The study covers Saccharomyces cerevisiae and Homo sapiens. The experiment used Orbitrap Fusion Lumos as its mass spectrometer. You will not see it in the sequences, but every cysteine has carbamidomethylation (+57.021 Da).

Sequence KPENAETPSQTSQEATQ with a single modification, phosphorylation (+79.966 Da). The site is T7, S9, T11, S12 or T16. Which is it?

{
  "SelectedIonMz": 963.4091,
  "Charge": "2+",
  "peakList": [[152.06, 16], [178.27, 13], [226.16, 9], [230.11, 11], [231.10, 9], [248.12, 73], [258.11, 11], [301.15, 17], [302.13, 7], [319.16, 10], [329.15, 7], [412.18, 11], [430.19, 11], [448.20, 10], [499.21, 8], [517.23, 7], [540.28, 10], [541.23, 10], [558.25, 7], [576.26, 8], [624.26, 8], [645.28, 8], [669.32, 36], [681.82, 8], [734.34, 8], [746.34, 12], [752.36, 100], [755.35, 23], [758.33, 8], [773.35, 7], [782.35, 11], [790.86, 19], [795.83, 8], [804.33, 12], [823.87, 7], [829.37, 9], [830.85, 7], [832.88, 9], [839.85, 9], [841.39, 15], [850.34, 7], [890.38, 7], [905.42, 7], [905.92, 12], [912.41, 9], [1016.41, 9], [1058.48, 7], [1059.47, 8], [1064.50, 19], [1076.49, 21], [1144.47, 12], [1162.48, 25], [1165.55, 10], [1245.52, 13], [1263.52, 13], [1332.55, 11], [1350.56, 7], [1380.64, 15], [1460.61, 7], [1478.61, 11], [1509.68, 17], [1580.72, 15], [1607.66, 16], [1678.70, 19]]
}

The peptide is KPENAET(ph)PSQTSQEATQ, with the modification on T7. Ion(s) b7 at 850.34 and y10 at 1076.49: match for T7, no match for S9. Ion(s) b7 at 850.34, y10 at 1076.49 and b10 at 1162.48: match for T7, no match for T11. When tested against y10 at 1076.49, b10 at 1162.48 and b11 at 1263.52, the placement at T7 holds and the placement at S12 does not.

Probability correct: 99%
What each peak is:
ion	m/z
b7-H3PO4	752.36
y2	248.12
b6	669.32
b10	1162.48
b14-H3PO4^2	755.35
y10	1076.49
b10-H3PO4	1064.50
b15-H3PO4^2	790.86
b15	1678.70
y3-H2O	301.15
b14-H3PO4	1509.68
b14	1607.66
b13-H3PO4	1380.64
b16-H3PO4^2	841.39
b15-H3PO4	1580.72
b11-H2O	1245.52
b11	1263.52
b10-H2O	1144.47
y7-H2O	746.34
b14^2	804.33
b12-H2O	1332.55
int QE	258.11
y4-H2O	430.19
y2-H2O	230.11
b13	1478.61
int PENA	412.18
int PENAE	541.23
y4	448.20
b5	540.28
y3	319.16
b11-H3PO4	1165.55
b9-H2O	1016.41
y2-NH3	231.10
b15^2	839.85
b2	226.16
b14-NH3^2	795.83
y5	576.26
y6-H2O	645.28
y10-NH3	1059.47
y10-H2O	1058.48
b13-H2O	1460.61
int QEA	329.15
b12	1350.56
b16^2	890.38
b15-H2O^2	830.85
y3-NH3	302.13
b7	850.34
y5-H2O	558.25